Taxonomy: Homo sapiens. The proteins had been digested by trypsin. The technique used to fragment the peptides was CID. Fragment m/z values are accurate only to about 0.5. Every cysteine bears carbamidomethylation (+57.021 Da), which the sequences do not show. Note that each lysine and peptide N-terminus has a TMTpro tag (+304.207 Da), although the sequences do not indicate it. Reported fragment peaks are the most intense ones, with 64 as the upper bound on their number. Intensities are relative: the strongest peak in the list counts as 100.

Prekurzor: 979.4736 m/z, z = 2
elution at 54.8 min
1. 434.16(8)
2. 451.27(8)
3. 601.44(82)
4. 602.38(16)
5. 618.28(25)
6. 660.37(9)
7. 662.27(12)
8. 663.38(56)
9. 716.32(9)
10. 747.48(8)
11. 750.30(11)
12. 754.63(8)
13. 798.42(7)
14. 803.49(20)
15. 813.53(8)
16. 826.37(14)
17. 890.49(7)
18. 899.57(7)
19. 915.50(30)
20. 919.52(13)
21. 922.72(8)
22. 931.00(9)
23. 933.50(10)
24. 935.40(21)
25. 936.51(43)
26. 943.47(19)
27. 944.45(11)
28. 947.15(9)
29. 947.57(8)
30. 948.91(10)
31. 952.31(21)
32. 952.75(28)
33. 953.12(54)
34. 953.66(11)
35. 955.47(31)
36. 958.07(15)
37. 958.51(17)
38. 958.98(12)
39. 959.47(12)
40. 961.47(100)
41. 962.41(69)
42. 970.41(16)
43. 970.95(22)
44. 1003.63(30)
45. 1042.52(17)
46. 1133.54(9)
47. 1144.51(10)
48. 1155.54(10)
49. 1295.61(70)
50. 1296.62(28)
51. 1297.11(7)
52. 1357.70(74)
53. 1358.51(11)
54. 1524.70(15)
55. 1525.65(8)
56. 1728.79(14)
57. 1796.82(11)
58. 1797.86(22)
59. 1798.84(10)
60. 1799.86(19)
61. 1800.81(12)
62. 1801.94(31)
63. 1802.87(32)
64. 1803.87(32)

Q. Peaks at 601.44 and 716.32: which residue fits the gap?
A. Gap: 114.88 | Match: aspartate (D) | Residue mass: 115.03

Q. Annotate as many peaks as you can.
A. 601.44 y5, 716.32 y6, 803.49 y7, 1003.63 y9, 1295.61 y11, 1524.70 y13, 434.16 b1, 663.38 b3, 826.37 b4, 955.47 b5, 1042.52 b6, 1155.54 b7, 1357.70 b9, 899.57 y8-NH3, 798.42 a4, 970.41 parent-H2O 2+, 602.38 y5 iso1, 1296.62 y11 iso1, 1358.51 b9 iso1, 1525.65 y13 iso1

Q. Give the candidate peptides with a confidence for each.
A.
* ENDYESISDLQQGR, probability 99%